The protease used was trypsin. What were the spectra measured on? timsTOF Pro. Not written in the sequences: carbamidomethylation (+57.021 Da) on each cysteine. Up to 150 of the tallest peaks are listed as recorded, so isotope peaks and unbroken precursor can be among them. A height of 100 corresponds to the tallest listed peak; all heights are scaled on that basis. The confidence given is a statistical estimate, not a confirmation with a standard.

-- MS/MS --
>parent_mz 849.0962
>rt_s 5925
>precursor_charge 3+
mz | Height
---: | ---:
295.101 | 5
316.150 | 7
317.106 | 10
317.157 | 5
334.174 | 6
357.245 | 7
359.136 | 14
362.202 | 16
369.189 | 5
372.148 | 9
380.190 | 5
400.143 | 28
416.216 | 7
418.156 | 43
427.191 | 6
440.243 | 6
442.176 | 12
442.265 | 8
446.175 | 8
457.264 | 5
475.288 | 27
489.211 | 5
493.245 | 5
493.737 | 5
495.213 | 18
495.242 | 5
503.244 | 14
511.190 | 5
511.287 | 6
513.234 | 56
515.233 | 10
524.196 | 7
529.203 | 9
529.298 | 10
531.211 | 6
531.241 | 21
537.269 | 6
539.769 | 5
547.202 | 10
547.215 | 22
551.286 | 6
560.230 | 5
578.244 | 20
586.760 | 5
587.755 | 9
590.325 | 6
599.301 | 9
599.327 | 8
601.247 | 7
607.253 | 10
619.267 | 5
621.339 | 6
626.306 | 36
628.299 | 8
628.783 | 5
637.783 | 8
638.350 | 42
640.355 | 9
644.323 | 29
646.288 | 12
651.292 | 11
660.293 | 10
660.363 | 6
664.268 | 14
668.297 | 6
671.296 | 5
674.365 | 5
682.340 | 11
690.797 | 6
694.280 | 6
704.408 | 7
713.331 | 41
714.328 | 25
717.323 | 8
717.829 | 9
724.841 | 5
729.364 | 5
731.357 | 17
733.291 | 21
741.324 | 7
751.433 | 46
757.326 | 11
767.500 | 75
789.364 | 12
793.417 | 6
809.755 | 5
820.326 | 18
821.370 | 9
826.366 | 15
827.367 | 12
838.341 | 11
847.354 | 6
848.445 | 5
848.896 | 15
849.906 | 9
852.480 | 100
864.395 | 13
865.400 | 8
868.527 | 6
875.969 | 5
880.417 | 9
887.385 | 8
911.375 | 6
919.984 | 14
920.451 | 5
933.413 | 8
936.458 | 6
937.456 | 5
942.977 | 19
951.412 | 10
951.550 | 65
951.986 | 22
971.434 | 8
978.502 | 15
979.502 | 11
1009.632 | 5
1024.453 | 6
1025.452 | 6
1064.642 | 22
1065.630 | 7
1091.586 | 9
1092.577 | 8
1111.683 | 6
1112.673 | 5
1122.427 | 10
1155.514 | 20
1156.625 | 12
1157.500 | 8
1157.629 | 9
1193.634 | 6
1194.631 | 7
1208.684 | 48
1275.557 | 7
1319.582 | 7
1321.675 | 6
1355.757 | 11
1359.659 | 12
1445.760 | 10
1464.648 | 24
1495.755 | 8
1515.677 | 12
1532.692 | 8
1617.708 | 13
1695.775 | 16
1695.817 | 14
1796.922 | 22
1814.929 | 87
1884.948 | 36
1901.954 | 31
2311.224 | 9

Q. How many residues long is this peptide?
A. Its length is 24 residues.

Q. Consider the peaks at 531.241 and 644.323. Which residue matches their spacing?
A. gap=113.082; residue=leucine or isoleucine (L/I); residue mass=113.084

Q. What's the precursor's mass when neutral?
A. 2544.267 Da = 3 × (m/z − 1.00728).

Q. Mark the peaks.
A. 362.202 y4; 475.288 y5; 638.350 y6; 751.433 y7; 852.480 y8; 951.550 y9; 1064.642 y10; 1208.684 y12; 1355.757 y13; 1814.929 y17; 1901.954 y18; 317.106 b3; 418.156 b4; 531.241 b5; 644.323 b6; 731.357 b7; 1796.922 y17-H2O; 1884.948 y18-NH3; 942.977 y18-NH3++; 400.143 b4-H2O; 513.234 b5-H2O; 626.306 b6-H2O; 1319.582 b12-H2O; 503.244 a5; 334.174 int. YLG; 359.136 int. PM(ox)N; 416.216 int. SNTL; 442.265 int. NTLL; 607.253 int. PM(ox)NTF

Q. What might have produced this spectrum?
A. DSNTLLSPM(ox)NTFGSLVTLYLGASK (99%)
Probably co-isolated: VDTEDDHVLMYLTELPSLLPLK/3 at m/z 847.77, with 316.150 b3; 767.500 y7; 911.375 b8; 1009.632 y9; 1024.453 b9; 1532.692 b13